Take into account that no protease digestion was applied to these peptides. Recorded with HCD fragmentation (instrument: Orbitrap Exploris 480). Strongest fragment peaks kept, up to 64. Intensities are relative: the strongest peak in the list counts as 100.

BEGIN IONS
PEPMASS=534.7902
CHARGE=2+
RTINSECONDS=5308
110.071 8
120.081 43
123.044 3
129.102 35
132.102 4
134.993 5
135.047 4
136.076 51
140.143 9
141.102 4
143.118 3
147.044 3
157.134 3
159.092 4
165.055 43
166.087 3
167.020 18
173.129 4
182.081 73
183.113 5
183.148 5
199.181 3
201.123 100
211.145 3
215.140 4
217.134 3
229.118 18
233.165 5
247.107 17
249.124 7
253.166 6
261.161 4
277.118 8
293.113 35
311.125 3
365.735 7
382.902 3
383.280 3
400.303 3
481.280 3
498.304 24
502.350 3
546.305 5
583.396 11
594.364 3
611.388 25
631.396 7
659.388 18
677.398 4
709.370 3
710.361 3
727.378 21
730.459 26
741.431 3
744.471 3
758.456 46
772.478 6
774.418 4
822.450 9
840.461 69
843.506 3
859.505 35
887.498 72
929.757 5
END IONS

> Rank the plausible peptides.
DLLRLFEY [very high, 99%]

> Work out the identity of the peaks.
201.123 a2
182.081 y1
887.498 b7
840.461 y6
136.076 immonium Y
758.456 b6
120.081 immonium F
859.505 a7
293.113 y2-18
730.459 a6
611.388 b5
498.304 b4
727.378 y5
229.118 b2
583.396 a5
822.450 y6-18
277.118 int(FE)
249.124 int(FE-28)
233.165 int(LF-28)
546.305 int(RLFE)
261.161 int(LF)
709.370 y5-18
741.431 b6-17
311.125 y2
383.280 int(LLR)
594.364 b5-17
481.280 b4-17

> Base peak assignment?
The peak at m/z 201.123 is a2: the first 2 residues (DL), charge 1+, minus CO.

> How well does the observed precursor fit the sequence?
The deviation from the calculated m/z of 534.7898 is +0.7 ppm.

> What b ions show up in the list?
b2, b4, b5, b6 and b7.